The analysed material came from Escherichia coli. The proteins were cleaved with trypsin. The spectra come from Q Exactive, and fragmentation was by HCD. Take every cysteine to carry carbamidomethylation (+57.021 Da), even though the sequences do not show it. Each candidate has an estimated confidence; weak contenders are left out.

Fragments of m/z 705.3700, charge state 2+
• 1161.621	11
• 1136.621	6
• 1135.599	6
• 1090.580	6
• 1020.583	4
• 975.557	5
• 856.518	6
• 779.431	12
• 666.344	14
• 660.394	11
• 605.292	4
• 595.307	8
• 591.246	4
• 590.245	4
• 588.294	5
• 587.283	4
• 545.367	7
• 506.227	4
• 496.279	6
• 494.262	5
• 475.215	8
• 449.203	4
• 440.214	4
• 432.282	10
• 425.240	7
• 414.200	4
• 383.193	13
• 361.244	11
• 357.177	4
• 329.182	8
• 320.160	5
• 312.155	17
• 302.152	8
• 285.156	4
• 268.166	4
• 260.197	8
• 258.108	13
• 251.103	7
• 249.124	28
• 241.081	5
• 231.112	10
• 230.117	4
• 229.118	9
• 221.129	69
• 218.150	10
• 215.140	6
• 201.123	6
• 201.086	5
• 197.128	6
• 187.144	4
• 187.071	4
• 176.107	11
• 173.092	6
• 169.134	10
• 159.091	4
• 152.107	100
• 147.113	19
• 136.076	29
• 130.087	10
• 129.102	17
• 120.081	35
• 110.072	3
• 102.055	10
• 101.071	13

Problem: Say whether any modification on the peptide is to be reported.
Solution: Yes. Reportable: crotonylation on K5.

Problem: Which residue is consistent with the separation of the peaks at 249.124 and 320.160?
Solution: Taking the difference yields 71.036, in agreement with alanine (A), residue mass 71.037.

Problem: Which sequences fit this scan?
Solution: TFADK[Crotonyl]LATFEAK
Conf.: almost certain

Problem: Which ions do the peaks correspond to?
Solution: y1 147.113 | y2 218.150 | y4 494.262 | y5 595.307 | y6 666.344 | y7 779.431 | y8 975.557 | y9 1090.580 | y10 1161.621 | b2 249.124 | b3 320.160 | y1-H2O 129.102 | y1-NH3 130.087 | y2-NH3 201.123 | y3-H2O 329.182 | b2-H2O 231.112 | b3-H2O 302.152 | a2 221.129 | int(ADK[Crotonyl]) 383.193 | int(DK[Crotonyl]L) 425.240 | int(ATFE) 449.203 | int(ADK[Crotonyl]L) 496.279 | imm E 102.055 | imm F 120.081

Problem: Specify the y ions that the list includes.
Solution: y1, y2, y4, y5, y6, y7, y8, y9 and y10.

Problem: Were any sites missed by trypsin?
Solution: Missed cleavages: none.